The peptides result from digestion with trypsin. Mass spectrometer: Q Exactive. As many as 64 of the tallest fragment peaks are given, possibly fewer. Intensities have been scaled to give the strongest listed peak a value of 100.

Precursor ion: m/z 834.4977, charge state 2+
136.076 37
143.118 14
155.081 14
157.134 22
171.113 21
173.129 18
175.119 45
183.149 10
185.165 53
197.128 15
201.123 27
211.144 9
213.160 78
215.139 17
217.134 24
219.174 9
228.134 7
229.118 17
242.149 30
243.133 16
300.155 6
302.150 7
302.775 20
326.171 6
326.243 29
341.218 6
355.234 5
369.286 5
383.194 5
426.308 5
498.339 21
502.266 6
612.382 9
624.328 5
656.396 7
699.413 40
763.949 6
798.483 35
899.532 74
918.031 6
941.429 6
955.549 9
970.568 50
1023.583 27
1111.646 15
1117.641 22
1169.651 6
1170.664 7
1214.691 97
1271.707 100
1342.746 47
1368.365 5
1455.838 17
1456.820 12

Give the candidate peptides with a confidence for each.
{"LVLAGPFATVSNPLIR": "very strong"}

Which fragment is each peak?
155.081 (int. GP); 173.129 (int. TV-CO); 175.119 (y1); 183.149 (int. PL-CO); 185.165 (a2); 201.123 (int. TV); 211.144 (int. PL); 213.160 (b2); 242.149 (int. LAG); 302.150 (int. GPF); 326.243 (b3); 341.218 (int. VLAG); 498.339 (y4); 612.382 (y5); 699.413 (y6); 798.483 (y7); 899.532 (y8); 970.568 (y9); 1117.641 (y10); 1214.691 (y11); 1271.707 (y12); 1342.746 (y13); 1455.838 (y14)

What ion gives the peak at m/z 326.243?
m/z: 326.243 | Ion: b3 | Description: the first 3 residues (LVL), charge 1+